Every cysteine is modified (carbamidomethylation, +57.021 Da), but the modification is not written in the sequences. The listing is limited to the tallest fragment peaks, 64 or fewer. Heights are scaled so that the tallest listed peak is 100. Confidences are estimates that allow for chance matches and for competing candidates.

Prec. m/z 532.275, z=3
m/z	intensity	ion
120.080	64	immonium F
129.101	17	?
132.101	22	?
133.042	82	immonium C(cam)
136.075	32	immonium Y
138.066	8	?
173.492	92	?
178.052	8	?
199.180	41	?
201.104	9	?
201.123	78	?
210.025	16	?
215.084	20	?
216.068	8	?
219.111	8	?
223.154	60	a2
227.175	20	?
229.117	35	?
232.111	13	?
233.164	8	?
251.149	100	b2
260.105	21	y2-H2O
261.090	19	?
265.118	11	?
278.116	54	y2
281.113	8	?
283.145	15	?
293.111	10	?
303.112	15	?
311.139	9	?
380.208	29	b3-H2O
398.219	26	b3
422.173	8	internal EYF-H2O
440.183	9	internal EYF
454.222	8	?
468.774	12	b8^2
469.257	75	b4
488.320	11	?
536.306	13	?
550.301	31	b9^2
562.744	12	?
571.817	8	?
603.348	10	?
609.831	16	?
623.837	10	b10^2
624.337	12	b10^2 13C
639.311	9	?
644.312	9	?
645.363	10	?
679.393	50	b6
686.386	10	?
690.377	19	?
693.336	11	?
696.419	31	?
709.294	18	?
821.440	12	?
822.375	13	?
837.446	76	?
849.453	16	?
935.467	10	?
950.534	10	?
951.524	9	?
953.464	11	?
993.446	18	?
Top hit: HLFAPLKEYFACV, probability 99%
Modified residues: only the fixed ones; Chemical formula: C77H111N17O18S; Calculated monoisotopic mass: 1593.8014 Da; Explained intensity: 44%; Backbone bonds with an ion: 8 of 12; Source protein: DNA (cytosine-5)-methyltransferase 3A (Dnmt3a, O88508); Species: Mus musculus

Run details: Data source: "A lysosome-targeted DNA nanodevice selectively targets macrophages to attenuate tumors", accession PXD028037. The origin of the sample is Mus musculus. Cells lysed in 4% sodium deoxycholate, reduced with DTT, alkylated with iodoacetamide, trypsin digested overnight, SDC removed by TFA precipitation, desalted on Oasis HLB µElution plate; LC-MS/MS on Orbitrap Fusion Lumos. Digestion protease: trypsin. Spectra were acquired by HCD fragmentation; the instrument was Orbitrap Fusion Lumos.